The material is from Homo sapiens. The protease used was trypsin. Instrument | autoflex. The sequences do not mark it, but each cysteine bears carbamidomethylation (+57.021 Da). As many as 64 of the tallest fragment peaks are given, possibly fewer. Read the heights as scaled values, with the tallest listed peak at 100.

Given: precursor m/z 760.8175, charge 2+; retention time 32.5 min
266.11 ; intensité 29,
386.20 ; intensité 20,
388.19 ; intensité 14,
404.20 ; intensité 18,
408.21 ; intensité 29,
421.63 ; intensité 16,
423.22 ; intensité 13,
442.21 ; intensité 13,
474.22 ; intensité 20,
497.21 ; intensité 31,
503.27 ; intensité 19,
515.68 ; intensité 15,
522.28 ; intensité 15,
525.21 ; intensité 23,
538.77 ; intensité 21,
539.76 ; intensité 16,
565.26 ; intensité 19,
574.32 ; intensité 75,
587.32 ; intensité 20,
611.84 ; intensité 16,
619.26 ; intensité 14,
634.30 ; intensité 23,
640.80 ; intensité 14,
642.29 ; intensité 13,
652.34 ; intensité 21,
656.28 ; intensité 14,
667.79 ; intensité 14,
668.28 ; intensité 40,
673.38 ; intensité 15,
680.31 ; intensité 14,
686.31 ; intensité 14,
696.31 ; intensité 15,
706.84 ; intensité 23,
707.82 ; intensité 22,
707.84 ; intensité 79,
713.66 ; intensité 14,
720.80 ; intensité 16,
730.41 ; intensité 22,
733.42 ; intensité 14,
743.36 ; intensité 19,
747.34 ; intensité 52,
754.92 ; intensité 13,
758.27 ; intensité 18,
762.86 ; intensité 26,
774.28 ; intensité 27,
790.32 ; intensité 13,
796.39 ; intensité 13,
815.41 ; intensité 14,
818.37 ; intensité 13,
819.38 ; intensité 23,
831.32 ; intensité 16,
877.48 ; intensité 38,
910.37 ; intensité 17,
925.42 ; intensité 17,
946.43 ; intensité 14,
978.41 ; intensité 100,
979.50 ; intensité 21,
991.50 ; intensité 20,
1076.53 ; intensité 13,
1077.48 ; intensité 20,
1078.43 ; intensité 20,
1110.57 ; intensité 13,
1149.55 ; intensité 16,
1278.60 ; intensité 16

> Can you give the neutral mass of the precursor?
1519.620 Da, which is the difference m/z − 1.00728 multiplied by 2.

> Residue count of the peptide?
Its length is 13 residues.

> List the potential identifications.
EGPCVCACLSDRP 0.99

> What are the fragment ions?
b3-H2O at 266.11, y4 at 474.22, b5-H2O at 525.21, y5 at 587.32, y10++ at 619.26, y11++ at 667.79, y12++ at 696.31, y6 at 747.34, b7 at 774.28, y7 at 818.37, y8 at 978.41, y9 at 1077.48
Likely co-fragmented peptide: IEDGNNFGVAVQEK [z=2] - y5 at 574.32, y7 at 730.41, y8 at 877.48, b9 at 946.43